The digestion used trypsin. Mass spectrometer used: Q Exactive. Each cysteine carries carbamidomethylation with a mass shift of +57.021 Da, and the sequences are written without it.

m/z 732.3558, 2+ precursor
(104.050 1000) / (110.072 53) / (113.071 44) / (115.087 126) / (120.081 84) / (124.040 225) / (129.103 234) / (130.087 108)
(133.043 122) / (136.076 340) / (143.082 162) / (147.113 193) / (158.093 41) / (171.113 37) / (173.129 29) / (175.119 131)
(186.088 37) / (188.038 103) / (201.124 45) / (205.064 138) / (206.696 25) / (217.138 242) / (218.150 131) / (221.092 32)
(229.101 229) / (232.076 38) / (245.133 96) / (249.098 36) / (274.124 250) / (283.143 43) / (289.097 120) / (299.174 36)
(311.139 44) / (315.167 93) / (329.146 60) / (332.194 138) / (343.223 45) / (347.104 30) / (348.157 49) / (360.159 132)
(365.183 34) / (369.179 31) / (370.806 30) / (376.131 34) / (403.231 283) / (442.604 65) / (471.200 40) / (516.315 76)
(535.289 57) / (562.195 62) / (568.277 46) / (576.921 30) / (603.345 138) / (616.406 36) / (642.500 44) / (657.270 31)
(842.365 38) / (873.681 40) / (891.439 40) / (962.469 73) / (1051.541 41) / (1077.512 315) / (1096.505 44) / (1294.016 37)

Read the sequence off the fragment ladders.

For precursor m/z 732.3558 and charge 2+: neutral mass 1462.697 Da.

y ladder from the C-terminus, baseline water + proton = 19.018:
y1 147.113: +128.095 = K
y2 218.150: +71.037 = A
y3 332.194: +114.044 = N
y4 403.231: +71.037 = A
y5 516.315: +113.084 = L/I
y6 603.345: +87.030 = S
y8 891.439: +288.094 = a gap that may be C(+57.02) + Q (this step gives no order)
y9 962.469: +71.030 = A
y10 1077.512: +115.043 = D
Interval from the last y ion to the full peptide (MH+): 386.19 = unidentified residues

Here is the b series, read from the N-terminus and starting from a proton (1.007):
b2 143.082: +142.075 = maybe A + A
b3 274.124: +131.042 = M

b 274.124 plus y 1077.512 differs from the neutral mass plus two protons by 113.08 = L/I

Putting the steps together: (142.075 Da)MLDA(288.094 Da)SLANAK. This is not a full sequence. L stands for leucine or isoleucine, which have the same mass.

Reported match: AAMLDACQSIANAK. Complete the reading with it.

Gap 142.075 -> AA (142.074)
Gap 288.094 -> C[Carbamidomethyl]Q (288.089)
Whole peptide: calculated 1462.691 Da, measured 1462.697.

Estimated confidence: 99%
Interpreted peaks: [(147.11, "y1"), (218.15, "y2"), (332.19, "y3"), (403.23, "y4"), (516.32, "y5"), (603.35, "y6"), (891.44, "y8"), (962.47, "y9"), (1077.51, "y10"), (143.08, "b2"), (274.12, "b3"), (129.10, "y1-H2O"), (130.09, "y1-NH3"), (201.12, "y2-NH3"), (315.17, "y3-NH3"), (115.09, "a2"), (158.09, "AN-CO internal"), (186.09, "AN internal"), (217.14, "ML-CO internal"), (232.08, "AC internal"), (245.13, "ML internal"), (289.10, "CQ internal"), (299.17, "IAN internal"), (347.10, "DAC internal"), (360.16, "MLD internal"), (376.13, "CQS internal"), (133.04, "imm(C(cam))")]